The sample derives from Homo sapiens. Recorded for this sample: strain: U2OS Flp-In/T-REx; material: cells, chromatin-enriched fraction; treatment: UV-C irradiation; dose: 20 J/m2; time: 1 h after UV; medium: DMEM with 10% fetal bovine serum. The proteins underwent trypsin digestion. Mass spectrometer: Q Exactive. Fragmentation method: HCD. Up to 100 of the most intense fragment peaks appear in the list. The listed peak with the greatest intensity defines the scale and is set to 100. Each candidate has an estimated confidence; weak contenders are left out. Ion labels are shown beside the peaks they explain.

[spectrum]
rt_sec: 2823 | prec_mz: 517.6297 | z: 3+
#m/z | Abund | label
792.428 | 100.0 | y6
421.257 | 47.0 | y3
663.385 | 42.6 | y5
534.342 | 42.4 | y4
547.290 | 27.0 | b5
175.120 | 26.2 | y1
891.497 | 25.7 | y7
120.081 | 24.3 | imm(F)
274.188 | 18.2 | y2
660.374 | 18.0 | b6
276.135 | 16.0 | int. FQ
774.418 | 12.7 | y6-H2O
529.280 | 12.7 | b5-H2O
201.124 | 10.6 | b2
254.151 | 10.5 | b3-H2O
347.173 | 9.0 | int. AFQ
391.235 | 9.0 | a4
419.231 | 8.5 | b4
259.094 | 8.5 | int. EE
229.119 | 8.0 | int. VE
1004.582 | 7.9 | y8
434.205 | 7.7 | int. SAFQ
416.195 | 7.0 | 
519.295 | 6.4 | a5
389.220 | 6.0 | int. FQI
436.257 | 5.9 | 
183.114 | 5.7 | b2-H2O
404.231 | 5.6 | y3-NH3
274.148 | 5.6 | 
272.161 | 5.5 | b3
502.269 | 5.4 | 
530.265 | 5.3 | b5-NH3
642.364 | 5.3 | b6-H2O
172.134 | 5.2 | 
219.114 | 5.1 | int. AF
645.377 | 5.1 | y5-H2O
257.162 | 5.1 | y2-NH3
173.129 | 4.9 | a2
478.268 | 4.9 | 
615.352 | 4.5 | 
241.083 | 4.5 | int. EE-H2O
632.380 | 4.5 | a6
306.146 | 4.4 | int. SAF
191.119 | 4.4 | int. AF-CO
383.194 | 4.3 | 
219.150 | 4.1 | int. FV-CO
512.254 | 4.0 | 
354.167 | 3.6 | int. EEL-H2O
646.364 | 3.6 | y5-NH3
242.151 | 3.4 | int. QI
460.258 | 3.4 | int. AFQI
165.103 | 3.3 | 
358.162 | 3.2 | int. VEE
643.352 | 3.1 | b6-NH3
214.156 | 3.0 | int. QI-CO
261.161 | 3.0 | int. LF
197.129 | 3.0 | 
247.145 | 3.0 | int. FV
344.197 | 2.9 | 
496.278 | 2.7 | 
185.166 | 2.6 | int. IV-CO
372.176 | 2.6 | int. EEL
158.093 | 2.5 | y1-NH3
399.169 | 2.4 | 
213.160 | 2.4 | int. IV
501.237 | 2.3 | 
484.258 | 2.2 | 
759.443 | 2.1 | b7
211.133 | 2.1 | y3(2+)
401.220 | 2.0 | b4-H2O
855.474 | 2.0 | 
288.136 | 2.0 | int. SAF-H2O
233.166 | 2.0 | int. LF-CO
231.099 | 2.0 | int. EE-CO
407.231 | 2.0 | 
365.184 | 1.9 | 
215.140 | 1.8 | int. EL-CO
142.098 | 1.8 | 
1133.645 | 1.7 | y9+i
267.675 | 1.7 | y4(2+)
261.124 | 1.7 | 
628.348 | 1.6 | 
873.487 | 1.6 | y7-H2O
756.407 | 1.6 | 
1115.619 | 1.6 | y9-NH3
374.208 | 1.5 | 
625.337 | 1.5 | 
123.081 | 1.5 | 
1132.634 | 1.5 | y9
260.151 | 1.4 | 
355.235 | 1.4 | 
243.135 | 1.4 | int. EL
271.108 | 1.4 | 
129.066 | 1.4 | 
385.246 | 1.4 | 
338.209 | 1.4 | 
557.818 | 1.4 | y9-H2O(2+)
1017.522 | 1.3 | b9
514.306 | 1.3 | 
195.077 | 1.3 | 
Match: LSAFQIVEELFVR
Confidence in the match: 0.99
PTMs: none | Elemental formula: C73H115N17O20 | Calculated monoisotopic mass: 1549.8504 Da | Error: +10.8 ppm | Intensity explained: 87% | Source protein: UV-stimulated scaffold protein A (UVSSA, Q2YD98) | Residues: 59-71 | Taxon: Homo sapiens | Order not fixed by the main ion series: L1-S2